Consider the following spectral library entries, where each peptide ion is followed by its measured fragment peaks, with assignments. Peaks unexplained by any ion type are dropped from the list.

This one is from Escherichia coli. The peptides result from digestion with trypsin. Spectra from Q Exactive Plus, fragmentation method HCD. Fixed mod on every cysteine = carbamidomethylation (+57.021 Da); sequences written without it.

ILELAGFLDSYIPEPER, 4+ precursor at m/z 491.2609
136.076/59 [imm. Y], 175.119/18 [y1+], 177.103/2 [internal-GF-CO], 185.056/2 [internal-DS-H2O], 199.108/17 [internal-PE-CO], 199.181/12 [a2+], 201.110/4 [y3++], 203.067/2 [internal-DS], 205.098/2 [internal-GF], 215.140/2 [internal-LE-CO]
223.108/5 [internal-SY-CO], 227.103/16 [internal-PE], 227.176/9 [b2+], 229.119/4 [internal-LD], 243.134/5 [internal-LE], 251.103/3 [internal-SY], 276.135/2 [internal-AGF], 298.141/4 [internal-LDS-H2O], 304.162/2 [y2+], 305.154/2 [y5-H2O++]
314.159/24 [y5++], 316.151/4 [internal-LDS], 318.184/2 [internal-GFL], 348.120/13 [internal-DSY-H2O], 356.219/11 [b3+], 366.130/6 [internal-DSY], 371.194/2 [internal-ELAG], 384.188/8 [y3-NH3+], 389.220/3 [internal-LAGF], 401.215/65 [y3+]
427.256/5 [internal-LELA], 433.209/4 [internal-GFLD], 469.304/4 [b4+], 479.214/3 [internal-LDSY], 512.248/4 [y4-H2O+], 530.257/8 [y4+], 540.340/3 [b5+], 569.367/2 [a6+], 597.361/6 [b6+], 610.285/3 [y5-NH3+]
627.311/100 [y5+], 716.438/3 [a7+], 740.398/4 [y6+], 744.431/11 [b7+], 857.519/2 [b8+], 972.549/2 [b9+], 1041.567/2 [b10-H2O+], 1059.573/2 [b10+]
Certainty: 0.99

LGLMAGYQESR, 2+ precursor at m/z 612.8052
86.097/100 [imm. L/I], 104.054/15 [imm. M], 136.075/2 [imm. Y], 143.118/7 [a2+], 171.112/19 [b2+], 175.089/3 [internal-MA-CO], 175.119/9 [y1+], 203.086/2 [internal-MA], 217.137/14 [internal-LM-CO], 245.132/8 [internal-LM]
262.151/14 [y2+], 284.197/51 [b3+], 302.153/13 [internal-GLM], 316.169/2 [internal-LMA], 373.189/13 [internal-GLMA], 391.194/10 [y3+], 471.208/3 [y8++], 519.252/12 [y4+], 682.318/17 [y5+], 739.336/97 [y6+]
810.374/95 [y7+], 941.413/54 [y8+], 1111.520/17 [y10+]
Certainty: 0.99

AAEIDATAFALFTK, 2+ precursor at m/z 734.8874
102.055/20 [imm. E], 115.087/45 [a2+], 120.081/36 [imm. F], 129.103/17 [y1-H2O+], 130.086/10 [y1-NH3+], 143.082/100 [b2+], 147.113/19 [y1+], 173.092/5 [internal-AT], 201.087/4 [internal-AE], 201.124/11 [internal-ID-CO]
215.139/23 [internal-EI-CO], 221.129/13 [internal-FT-CO], 229.119/13 [internal-ID], 243.133/9 [internal-EI], 244.129/5 [a3+], 248.161/17 [y2+], 249.124/4 [internal-FT], 272.124/96 [b3+], 300.157/4 [internal-IDA], 357.213/13 [a4+]
385.207/4 [b4+], 395.228/23 [y3+], 403.236/4 [internal-AFAL], 500.237/4 [b5+], 508.311/16 [y4+], 579.343/15 [y5+], 726.421/28 [y6+], 797.455/35 [y7+], 898.504/43 [y8+], 969.542/28 [y9+]
1066.550/10 [y10-H2O+], 1084.568/86 [y10+], 1197.657/24 [y11+]
Certainty: 0.99

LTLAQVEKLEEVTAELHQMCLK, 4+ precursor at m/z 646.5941
183.112/5 [internal-VT-H2O], 185.128/5 [internal-LA], 187.144/100 [a2+], 197.129/39 [b2-H2O+], 200.103/24 [internal-AQ], 201.123/8 [internal-VT], 215.139/78 [b2+], 225.124/9 [internal-LE-H2O], 229.118/5 [internal-VE], 243.134/6 [internal-LE]
260.197/5 [y2+], 286.177/9 [internal-TLA], 299.171/5 [internal-AQV], 302.135/5 [internal-TAE], 310.211/42 [b3-H2O+], 313.187/20 [internal-LAQ], 371.229/5 [internal-EKL], 408.696/25 [y6++], 420.229/18 [y3+], 428.212/5 [internal-AQVE]
465.240/12 [y7++], 465.741/12 [y7++ M+1], 529.764/5 [y8++], 551.267/21 [y4+], 565.278/5 [y9++], 615.806/28 [y10++], 665.335/19 [y11++], 679.326/30 [y5+], 686.354/11 [y17+++], 729.040/14 [y18+++]
729.858/17 [y12++], 752.713/32 [y19+++], 785.377/5 [y13-H2O++], 790.411/58 [y20+++], 794.380/14 [y13++], 816.384/47 [y6+], 824.092/26 [y21+++], 850.922/15 [y14++], 914.968/20 [y15++], 929.467/27 [y7+]
979.489/17 [y16++], 1029.023/12 [y17++], 1058.508/17 [y8+], 1129.551/16 [y9+], 1230.599/21 [y10+]
Certainty: 0.99